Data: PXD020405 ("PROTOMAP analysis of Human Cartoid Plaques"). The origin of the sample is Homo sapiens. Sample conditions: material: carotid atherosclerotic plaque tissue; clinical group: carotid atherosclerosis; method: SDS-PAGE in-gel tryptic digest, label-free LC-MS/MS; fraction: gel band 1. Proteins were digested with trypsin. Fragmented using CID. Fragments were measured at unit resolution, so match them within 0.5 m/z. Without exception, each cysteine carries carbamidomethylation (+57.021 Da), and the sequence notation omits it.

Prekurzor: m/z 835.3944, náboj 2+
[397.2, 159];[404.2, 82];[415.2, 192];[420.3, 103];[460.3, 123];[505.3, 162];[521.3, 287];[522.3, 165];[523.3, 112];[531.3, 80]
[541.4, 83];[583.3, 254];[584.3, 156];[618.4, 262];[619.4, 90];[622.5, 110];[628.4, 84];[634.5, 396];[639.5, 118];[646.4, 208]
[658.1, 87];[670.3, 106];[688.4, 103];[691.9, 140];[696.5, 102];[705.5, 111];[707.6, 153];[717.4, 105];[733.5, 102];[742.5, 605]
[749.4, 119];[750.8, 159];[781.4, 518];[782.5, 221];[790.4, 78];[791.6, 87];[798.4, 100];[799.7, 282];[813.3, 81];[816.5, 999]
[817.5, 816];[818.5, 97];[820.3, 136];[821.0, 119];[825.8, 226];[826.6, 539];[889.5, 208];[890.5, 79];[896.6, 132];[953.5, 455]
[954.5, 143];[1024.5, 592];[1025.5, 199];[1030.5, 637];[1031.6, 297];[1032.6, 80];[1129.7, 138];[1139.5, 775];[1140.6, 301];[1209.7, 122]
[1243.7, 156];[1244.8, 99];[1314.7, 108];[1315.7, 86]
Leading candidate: SVTDKDAGDYLCVAR, probability 0.99
Mods: only the fixed ones
Molecular formula: C69H112N20O26S
Monoisotopic mass: 1668.7777 Da
Matched intensity: 45%
Cleavages seen: 10 of 14
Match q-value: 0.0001
Measured neutral mass: 1668.774 Da
Residues the ladder does not order: S1-V2, C12-R15
Ions assigned: 1139.5 [y10] | 742.5 [y13²⁺] | 1024.5 [y9] | 826.6 [precursor-H2O²⁺] | 781.4 [y6] | 953.5 [y8] | 634.5 [y11²⁺] | 1140.6 [y10+i] | 618.4 [y5] | 782.5 [y6+i] | 646.4 [b6] | 889.5 [b9] | 1025.5 [y9+i] | 505.3 [y4] | 954.5 [y8+i] | 691.9 [y12²⁺] | 896.6 [y7] | 717.4 [b7] | 619.4 [y5+i] | 628.4 [b6-H2O] | 531.3 [b5] | 890.5 [b9+i]